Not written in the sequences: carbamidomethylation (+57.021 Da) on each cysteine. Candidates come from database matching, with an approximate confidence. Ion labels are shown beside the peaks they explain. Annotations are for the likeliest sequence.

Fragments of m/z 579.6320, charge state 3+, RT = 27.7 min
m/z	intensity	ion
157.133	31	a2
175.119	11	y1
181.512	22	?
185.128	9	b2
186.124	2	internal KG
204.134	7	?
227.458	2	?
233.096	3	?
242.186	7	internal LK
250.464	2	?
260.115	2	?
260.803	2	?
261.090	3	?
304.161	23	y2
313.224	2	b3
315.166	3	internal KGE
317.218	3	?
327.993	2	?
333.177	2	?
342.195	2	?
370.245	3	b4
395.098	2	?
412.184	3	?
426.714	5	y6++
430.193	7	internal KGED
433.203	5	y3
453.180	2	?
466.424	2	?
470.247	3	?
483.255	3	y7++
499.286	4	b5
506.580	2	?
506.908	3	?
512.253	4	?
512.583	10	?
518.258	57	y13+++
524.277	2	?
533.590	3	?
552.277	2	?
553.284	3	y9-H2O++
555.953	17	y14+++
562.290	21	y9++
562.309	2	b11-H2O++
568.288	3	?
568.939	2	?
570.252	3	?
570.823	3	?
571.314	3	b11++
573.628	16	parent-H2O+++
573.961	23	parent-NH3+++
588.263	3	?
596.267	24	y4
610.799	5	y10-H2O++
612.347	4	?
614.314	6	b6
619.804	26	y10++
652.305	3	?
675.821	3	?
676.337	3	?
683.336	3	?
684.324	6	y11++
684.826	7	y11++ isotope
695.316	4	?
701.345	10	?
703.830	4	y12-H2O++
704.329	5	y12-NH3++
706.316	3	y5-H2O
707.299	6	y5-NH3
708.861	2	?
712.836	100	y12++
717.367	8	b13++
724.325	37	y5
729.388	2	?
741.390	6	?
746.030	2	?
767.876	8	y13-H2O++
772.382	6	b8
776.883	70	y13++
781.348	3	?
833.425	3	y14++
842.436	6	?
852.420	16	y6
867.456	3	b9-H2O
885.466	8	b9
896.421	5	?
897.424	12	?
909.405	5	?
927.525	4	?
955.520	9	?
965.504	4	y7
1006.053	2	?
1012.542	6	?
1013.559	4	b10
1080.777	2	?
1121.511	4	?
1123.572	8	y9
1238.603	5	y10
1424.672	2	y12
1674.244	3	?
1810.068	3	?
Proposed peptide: ALKGEDGTLKQYEER (confidence 0.99)
Elemental formula: C74H121N21O27; Monoisotopic mass: 1735.8741 Da; Matched intensity: 75%; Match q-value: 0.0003; Source protein: AAA+ ATPase domain-containing protein (CHLRE_02g107050v5, A0A2K3E2P7); Taxon: Chlamydomonas reinhardtii

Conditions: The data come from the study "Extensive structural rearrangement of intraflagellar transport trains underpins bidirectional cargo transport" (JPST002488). This sample is of Chlamydomonas reinhardtii origin. Conditions of this sample: strain: CC-4422 (dhc1b-3, mt+); genotype: dhc1b-3 temperature-sensitive dynein-2 heavy chain mutant; material: cilia; treatment: 34 °C for 10 hours, in situ DSSO cross-linking; medium: Tris-acetate-phosphate (TAP); extract: DSSO cross-linked peptides, size exclusion chromatography fraction; fraction: SEC B12. The proteins had been digested by trypsin. Data acquired on Orbitrap Eclipse.